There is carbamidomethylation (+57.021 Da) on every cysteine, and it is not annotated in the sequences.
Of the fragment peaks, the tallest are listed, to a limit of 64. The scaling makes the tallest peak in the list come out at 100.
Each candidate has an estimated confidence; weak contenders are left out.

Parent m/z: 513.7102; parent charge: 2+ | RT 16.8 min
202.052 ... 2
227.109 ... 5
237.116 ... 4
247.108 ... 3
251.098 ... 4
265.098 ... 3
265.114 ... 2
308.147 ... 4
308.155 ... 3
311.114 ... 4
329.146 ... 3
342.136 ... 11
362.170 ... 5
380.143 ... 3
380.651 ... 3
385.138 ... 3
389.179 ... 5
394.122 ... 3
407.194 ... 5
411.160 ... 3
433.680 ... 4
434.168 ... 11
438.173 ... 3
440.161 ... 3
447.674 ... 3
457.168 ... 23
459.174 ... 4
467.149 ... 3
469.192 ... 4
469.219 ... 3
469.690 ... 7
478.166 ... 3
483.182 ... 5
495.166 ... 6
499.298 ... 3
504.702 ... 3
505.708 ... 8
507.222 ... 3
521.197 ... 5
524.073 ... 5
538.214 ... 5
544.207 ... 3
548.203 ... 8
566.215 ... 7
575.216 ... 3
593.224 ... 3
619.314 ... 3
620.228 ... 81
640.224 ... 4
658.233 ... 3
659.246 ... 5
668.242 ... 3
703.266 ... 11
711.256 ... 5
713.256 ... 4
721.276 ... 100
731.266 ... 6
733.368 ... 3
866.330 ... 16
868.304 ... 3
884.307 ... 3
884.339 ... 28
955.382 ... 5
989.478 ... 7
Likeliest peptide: AAYTYDDAH
Reliability: 0.99
Modified residues: none | Formula: C45H59N11O17 | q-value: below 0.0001 | Protein match: TonB-dependent receptor (CCNA_00210, A0A0H3C4Q2) | Neutral mass: 1025.406 Da | Cleavage: one end was not made by the enzyme
Annotation:
227.109	y2+
342.136	y3+
380.143	internal TYD
389.179	b4-H2O+
394.122	internal YDD
407.194	b4+
457.168	y4+
469.192	y8-H2O++
504.702	precursor-H2O++
620.228	y5+
703.266	y6-H2O+
721.276	y6+
866.330	y7-H2O+
884.339	y7+
955.382	y8+

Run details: Sample species: Caulobacter vibrioides NA1000. Recorded for this sample: strain: NA1000; medium: PYE. Protein digestion was performed with trypsin. Instrument | timsTOF Pro.